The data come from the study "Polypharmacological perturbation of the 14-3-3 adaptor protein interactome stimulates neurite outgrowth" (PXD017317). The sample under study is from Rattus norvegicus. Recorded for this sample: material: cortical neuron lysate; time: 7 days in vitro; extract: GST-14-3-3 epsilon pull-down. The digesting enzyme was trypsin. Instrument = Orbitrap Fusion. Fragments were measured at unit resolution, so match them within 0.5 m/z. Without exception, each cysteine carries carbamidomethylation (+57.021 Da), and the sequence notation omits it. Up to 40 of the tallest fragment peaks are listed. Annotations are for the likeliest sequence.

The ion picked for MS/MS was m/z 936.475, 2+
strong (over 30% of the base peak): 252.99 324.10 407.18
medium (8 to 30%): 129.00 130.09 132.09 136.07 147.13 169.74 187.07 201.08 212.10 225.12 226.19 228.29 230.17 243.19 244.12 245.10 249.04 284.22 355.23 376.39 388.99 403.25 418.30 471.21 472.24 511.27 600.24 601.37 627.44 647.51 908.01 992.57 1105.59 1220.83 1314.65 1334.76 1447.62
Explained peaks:
* 600.24 = y5
* 992.57 = y8
* 1105.59 = y9
* 1220.83 = y10
* 1334.76 = y11
* 1447.62 = y12
* 252.99 = b2
* 324.10 = b3
* 407.18 = b4-18
* 225.12 = a2
Shortlist:
1. DHATLNDIFMNNVIVR, firm
Mods: none | Monoisotopic mass: 1870.9360 Da | Backbone bonds with an ion: 8 of 15 | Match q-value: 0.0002 | Species: Rattus norvegicus | Precursor neutral mass: 1870.935 Da | Order taken from the database: D1-H2, F9-N11, N12-R16